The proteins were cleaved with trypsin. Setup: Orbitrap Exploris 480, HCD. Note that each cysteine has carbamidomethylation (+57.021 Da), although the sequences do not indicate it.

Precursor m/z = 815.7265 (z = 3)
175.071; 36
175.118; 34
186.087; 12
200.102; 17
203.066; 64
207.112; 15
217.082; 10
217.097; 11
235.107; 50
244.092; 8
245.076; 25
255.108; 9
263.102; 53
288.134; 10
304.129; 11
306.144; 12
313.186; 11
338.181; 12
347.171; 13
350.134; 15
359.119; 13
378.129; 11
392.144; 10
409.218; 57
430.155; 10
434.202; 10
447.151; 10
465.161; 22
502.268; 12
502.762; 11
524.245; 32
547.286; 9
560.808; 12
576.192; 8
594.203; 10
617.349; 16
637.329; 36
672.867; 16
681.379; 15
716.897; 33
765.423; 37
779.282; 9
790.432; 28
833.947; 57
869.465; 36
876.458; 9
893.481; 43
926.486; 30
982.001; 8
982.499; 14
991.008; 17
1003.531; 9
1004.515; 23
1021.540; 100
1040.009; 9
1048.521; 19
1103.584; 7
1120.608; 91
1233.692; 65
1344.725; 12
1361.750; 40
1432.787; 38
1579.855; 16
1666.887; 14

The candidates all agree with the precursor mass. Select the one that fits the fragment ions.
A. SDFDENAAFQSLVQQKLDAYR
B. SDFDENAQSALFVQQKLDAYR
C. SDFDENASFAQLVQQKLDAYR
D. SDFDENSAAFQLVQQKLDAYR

Best fit: C

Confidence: almost certain, 99%
Ions assigned:
m/z 175.071: a2
m/z 175.118: y1
m/z 186.087: int. NA
m/z 200.102: int. AQ
m/z 203.066: b2
m/z 207.112: int. SF-CO
m/z 217.082: int. DE-CO
m/z 217.097: int. SF-H2O
m/z 235.107: int. SF
m/z 244.092: int. EN
m/z 245.076: int. DE
m/z 263.102: int. DF
m/z 288.134: int. ASF-H2O
m/z 306.144: int. ASF
m/z 313.186: int. AQL
m/z 338.181: y2
m/z 347.171: int. FAQ
m/z 350.134: b3
m/z 359.119: int. DEN
m/z 378.129: int. DFD
m/z 392.144: int. FDE
m/z 409.218: y3
m/z 430.155: int. DENA
m/z 434.202: int. SFAQ
m/z 447.151: b4-H2O
m/z 465.161: b4
m/z 502.268: y8-H2O^2
m/z 502.762: y8-NH3^2
m/z 524.245: y4
m/z 560.808: y9^2
m/z 576.192: b5-H2O
m/z 594.203: b5
m/z 617.349: y10^2
m/z 637.329: y5
m/z 672.867: y11-NH3^2
m/z 681.379: y11^2
m/z 716.897: y12^2
m/z 765.423: y6
m/z 779.282: b7
m/z 790.432: y13^2
m/z 833.947: y14^2
m/z 869.465: y15^2
m/z 876.458: y7-NH3
m/z 893.481: y7
m/z 926.486: y16^2
m/z 982.001: y17-H2O^2
m/z 982.499: y17-NH3^2
m/z 991.008: y17^2
m/z 1003.531: y8-H2O
m/z 1004.515: y8-NH3
m/z 1021.540: y8
m/z 1040.009: y18-NH3^2
m/z 1048.521: y18^2
m/z 1103.584: y9-NH3
m/z 1120.608: y9
m/z 1233.692: y10
m/z 1344.725: y11-NH3
m/z 1361.750: y11
m/z 1432.787: y12
m/z 1579.855: y13
m/z 1666.887: y14